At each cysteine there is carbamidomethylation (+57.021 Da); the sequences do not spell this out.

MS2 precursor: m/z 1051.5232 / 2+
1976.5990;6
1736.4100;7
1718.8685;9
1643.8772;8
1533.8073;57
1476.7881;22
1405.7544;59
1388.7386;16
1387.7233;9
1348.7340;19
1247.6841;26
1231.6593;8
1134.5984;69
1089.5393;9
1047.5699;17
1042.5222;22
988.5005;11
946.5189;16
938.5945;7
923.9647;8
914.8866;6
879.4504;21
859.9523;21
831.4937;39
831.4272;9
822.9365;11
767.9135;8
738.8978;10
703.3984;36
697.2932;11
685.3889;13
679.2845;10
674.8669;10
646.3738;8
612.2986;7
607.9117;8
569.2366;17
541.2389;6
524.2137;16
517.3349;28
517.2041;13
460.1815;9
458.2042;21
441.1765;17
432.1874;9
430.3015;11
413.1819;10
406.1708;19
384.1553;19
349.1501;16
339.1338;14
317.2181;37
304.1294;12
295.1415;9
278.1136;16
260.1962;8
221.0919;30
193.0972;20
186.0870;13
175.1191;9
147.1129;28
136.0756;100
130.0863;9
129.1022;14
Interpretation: YGYGQGAGTLSTDKGESLGIK
Probability: 99%
Lower-ranked matches: none
PTMs: none | Formula: C91H144N24O33 | Monoisotopic mass: 2101.0328 Da | Measured neutral mass: 2101.032 Da | Order not fixed by the main ion series: Y1-G2
Peak assignments:
1976.5990;6 ?
1736.4100;7 ?
1718.8685;9 ?
1643.8772;8 ?
1533.8073;57 y16
1476.7881;22 y15
1405.7544;59 y14
1388.7386;16 y14-NH3
1387.7233;9 ?
1348.7340;19 y13
1247.6841;26 y12
1231.6593;8 ?
1134.5984;69 y11
1089.5393;9 ?
1047.5699;17 y10
1042.5222;22 precursor-H2O^2
988.5005;11 ?
946.5189;16 y9
938.5945;7 ?
923.9647;8 ?
914.8866;6 ?
879.4504;21 ?
859.9523;21 y18^2
831.4937;39 y8
831.4272;9 ?
822.9365;11 ?
767.9135;8 ?
738.8978;10 y15^2
703.3984;36 y7
697.2932;11 b7
685.3889;13 y7-H2O
679.2845;10 b7-H2O
674.8669;10 y13^2
646.3738;8 y6
612.2986;7 ?
607.9117;8 ?
569.2366;17 b5
541.2389;6 a5
524.2137;16 ?
517.3349;28 y5
517.2041;13 ?
460.1815;9 ?
458.2042;21 ?
441.1765;17 b4
432.1874;9 ?
430.3015;11 y4
413.1819;10 a4
406.1708;19 int. GYGQ
384.1553;19 b3
349.1501;16 int. YGQ
339.1338;14 ?
317.2181;37 y3
304.1294;12 ?
295.1415;9 ?
278.1136;16 int. GYG
260.1962;8 y2
221.0919;30 b2
193.0972;20 a2
186.0870;13 int. GQ
175.1191;9 ?
147.1129;28 y1
136.0756;100 immonium Y
130.0863;9 y1-NH3
129.1022;14 y1-H2O

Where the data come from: The sample was taken from Homo sapiens. Conditions of this sample: clinical group: histologically normal; time: adult; material: colon; extract: basic reversed-phase peptide fractionation; method: basic reversed-phase fractionation, LTQ Orbitrap Elite; fraction: 06. How were the ions fragmented? By HCD.